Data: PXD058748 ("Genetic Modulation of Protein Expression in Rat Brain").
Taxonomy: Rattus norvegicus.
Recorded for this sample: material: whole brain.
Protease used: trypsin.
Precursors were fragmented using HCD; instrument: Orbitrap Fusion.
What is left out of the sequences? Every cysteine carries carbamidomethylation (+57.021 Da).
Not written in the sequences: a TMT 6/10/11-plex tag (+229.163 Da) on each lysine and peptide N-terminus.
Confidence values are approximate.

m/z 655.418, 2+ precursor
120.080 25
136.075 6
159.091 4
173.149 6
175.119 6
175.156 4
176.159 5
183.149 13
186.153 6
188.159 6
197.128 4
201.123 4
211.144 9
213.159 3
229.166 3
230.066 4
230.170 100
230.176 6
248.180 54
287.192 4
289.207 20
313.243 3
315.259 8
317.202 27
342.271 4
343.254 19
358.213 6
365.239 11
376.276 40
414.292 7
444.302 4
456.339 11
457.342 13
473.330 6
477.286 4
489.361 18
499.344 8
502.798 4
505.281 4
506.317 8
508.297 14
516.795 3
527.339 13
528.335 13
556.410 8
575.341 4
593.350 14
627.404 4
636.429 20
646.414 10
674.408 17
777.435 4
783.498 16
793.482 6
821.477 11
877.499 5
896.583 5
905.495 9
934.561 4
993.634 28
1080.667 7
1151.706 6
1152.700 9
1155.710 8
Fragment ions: 376.28: y(1)+ | 489.36: y(2)+ | 636.43: y(3)+ | 783.50: y(4)+ | 896.58: y(5)+ | 993.63: y(6)+ | 317.20: b(1)+ | 527.34: b(3)+ | 674.41: b(4)+ | 821.48: b(5)+ | 934.56: b(6)+ | 289.21: a(1)+ | 499.34: a(3)+ | 793.48: a(5)+ | 646.41: prec-H2O++ | 358.21: PLF internal | 505.28: PLFF internal | 120.08: F immonium | 230.17: whole tag
Candidate: SPLFFLK
Chance of being right: 99%
Modifications: only the fixed ones
Elemental formula: C60[13C]8H106N10[15N]2O13
Calculated mass: 1308.8211 Da
Bonds covered: 6 of 6
Measured neutral mass: 1308.821 Da